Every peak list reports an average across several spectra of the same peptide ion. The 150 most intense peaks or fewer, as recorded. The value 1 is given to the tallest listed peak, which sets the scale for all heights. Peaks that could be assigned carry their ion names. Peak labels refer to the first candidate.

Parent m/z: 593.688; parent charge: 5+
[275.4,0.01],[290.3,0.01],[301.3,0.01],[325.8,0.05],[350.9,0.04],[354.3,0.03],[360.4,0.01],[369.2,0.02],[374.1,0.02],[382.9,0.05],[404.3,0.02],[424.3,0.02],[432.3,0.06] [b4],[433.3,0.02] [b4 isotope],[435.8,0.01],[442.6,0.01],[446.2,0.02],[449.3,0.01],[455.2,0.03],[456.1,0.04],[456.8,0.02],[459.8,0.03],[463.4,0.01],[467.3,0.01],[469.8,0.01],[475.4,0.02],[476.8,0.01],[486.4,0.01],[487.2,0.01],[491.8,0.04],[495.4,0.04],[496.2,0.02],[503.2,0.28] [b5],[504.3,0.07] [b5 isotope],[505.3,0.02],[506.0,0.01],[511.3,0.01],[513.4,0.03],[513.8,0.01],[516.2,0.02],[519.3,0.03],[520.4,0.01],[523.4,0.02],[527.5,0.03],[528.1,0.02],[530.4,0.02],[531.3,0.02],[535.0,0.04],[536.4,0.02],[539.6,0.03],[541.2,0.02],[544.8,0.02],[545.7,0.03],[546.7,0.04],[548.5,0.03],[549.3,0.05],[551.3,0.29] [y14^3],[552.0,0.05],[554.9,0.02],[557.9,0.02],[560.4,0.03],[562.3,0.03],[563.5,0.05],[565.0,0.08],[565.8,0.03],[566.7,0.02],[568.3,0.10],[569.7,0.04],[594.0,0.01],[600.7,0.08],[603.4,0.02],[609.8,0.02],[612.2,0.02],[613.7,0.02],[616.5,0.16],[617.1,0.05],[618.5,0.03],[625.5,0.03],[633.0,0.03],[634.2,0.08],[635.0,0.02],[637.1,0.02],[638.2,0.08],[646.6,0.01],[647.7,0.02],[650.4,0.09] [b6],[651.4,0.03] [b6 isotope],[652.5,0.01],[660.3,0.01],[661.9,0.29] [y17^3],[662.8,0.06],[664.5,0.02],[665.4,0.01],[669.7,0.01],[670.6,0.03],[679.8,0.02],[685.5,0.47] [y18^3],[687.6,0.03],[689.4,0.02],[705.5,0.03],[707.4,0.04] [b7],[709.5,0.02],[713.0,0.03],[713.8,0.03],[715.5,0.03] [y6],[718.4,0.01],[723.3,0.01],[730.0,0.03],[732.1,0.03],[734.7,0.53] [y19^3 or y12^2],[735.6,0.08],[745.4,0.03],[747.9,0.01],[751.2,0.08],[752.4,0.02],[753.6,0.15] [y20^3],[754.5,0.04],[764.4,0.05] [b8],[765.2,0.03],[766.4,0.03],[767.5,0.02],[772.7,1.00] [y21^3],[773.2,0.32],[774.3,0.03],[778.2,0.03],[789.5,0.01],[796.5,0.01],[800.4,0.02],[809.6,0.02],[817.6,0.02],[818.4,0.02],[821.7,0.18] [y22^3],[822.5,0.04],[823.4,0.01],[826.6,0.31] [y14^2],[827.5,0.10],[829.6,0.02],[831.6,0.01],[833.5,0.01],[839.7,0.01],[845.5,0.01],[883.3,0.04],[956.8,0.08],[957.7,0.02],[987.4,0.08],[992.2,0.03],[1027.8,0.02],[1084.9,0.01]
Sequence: RGAFAM(+15.99)GGM(+15.99)AAFIPSKDEEHNNQVLNK
Conf.: 99%
Chemical formula: C126H198N38O41S2
Intensity explained: 49%
Cleavages seen: 9 of 26
Protein: Malate synthase A (aceB, P08997)
Location: 322-348
Order not shown by the fragments: R1-F4, A11-I13, P14-N21, N22-K27

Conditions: The specimen is from Escherichia coli. The peptide ions were fragmented by CID. Fragments were measured at unit resolution, so match them within 0.5 m/z.